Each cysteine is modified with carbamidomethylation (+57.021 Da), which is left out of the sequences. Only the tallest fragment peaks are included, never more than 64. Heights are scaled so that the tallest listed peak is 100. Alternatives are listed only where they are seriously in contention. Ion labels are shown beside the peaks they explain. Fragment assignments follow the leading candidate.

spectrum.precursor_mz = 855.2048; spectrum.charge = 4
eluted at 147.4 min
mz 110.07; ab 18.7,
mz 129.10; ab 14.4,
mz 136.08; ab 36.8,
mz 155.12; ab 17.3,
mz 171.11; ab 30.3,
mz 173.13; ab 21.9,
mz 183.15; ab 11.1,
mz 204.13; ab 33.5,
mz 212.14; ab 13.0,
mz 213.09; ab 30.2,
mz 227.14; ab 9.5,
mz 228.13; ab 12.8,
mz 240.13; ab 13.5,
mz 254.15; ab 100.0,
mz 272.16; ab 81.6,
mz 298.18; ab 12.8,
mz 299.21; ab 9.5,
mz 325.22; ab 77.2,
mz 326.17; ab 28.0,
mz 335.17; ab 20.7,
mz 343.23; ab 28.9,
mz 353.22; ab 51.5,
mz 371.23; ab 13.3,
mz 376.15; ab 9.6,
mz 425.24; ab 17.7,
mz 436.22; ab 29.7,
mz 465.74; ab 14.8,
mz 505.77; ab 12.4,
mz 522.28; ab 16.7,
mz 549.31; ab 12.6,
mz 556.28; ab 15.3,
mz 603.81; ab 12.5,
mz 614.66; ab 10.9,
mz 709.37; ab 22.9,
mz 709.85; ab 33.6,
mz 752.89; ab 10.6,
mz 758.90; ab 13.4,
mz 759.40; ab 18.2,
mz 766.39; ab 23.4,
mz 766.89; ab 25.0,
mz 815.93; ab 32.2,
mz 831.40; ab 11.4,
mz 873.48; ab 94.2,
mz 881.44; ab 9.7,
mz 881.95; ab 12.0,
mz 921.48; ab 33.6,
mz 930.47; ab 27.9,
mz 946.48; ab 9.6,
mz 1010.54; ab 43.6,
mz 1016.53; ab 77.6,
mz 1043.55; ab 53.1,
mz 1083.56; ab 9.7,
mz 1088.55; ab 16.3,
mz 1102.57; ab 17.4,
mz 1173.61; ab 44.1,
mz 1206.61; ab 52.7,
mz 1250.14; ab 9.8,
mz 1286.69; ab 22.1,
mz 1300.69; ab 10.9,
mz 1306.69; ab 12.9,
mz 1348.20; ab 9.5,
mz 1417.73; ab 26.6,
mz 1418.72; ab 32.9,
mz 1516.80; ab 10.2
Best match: none found
Precursor neutral mass: 3416.790 Da

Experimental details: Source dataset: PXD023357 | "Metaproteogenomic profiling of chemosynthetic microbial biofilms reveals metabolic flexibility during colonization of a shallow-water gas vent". Sample conditions: organism: microbial mat metagenome (Epsilon- and Gammaproteobacteria); material: filamentous microbial biofilm; setting: shallow-water marine gas vent, about 3 m depth; extract: total protein, Laemmli buffer and urea, in-gel trypsin digest; method: label-free nanoLC-MS/MS, C18, Q Exactive HF, data-dependent acquisition. Enzyme used for proteolysis: trypsin.